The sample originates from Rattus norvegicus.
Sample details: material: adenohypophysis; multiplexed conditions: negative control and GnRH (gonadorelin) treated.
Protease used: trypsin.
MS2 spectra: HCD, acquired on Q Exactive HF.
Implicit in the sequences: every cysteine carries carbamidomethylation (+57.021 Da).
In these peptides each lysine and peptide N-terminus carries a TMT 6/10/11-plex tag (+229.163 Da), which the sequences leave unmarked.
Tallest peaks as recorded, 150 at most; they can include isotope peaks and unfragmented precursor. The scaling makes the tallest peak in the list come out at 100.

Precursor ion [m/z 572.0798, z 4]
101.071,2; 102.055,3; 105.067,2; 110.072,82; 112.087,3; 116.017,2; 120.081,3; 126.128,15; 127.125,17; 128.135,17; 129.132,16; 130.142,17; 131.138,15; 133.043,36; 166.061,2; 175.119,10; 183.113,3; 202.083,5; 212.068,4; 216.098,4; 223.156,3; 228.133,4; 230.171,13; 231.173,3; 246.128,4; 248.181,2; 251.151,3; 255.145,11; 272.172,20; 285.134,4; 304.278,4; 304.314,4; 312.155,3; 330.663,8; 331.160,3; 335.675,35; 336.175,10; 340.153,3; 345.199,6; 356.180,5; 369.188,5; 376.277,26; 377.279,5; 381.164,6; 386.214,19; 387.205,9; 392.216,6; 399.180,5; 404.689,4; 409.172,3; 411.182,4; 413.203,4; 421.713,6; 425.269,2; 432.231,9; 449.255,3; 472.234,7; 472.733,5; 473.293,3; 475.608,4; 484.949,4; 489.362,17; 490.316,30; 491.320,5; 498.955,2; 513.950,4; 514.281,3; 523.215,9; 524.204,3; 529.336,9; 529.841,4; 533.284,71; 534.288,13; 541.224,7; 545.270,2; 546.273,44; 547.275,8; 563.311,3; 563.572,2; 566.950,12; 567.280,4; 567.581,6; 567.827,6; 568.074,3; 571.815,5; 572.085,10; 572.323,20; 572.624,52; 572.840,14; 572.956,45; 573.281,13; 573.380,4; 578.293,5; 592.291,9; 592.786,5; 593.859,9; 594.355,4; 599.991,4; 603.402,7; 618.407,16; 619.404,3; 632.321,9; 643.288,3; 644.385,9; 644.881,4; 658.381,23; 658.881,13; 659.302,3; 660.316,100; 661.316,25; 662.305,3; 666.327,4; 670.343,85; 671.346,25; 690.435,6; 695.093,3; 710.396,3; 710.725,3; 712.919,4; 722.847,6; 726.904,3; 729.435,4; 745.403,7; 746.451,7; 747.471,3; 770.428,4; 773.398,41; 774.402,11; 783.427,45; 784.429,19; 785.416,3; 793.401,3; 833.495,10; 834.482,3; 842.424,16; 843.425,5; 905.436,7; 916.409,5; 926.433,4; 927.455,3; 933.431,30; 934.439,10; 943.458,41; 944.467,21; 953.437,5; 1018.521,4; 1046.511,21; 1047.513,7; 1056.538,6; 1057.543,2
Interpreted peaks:
376.277 y1
489.362 y2
618.407 y3
746.451 y4
833.495 y5
793.401 y11²⁺
529.336 b5²⁺
593.859 b6²⁺
658.381 b7²⁺
726.904 b8²⁺
484.949 b8³⁺
770.428 b9²⁺
513.950 b9³⁺
729.435 y4-NH3
567.581 parent-H2O⁴⁺
567.827 parent-NH3⁴⁺
572.085 parent⁴⁺
101.071 immonium Q
102.055 immonium E
110.072 immonium H
230.171 whole tag
126.128 reporter ion
127.125 reporter ion
128.135 reporter ion
129.132 reporter ion
130.142 reporter ion
131.138 reporter ion
231.173 whole tag M+1
377.279 y1 M+1
514.281 b9³⁺ M+1
529.841 b5²⁺ M+1
568.074 parent-NH3⁴⁺ M+1
594.355 b6²⁺ M+1
619.404 y3 M+1
658.881 b7²⁺ M+1
Ranking: {"LKELDEEHSQELK": 0.99}
Formula: C92[13C]12H172N21[15N]3O32; Calculated monoisotopic mass: 2284.2883 Da; Mass error: +0.8 ppm; Intensity explained: 23%; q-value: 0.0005; Source protein: STE20-like serine/threonine-protein kinase (Slk, O08815); Location: 1132-1144; Precursor neutral mass: 2284.290 Da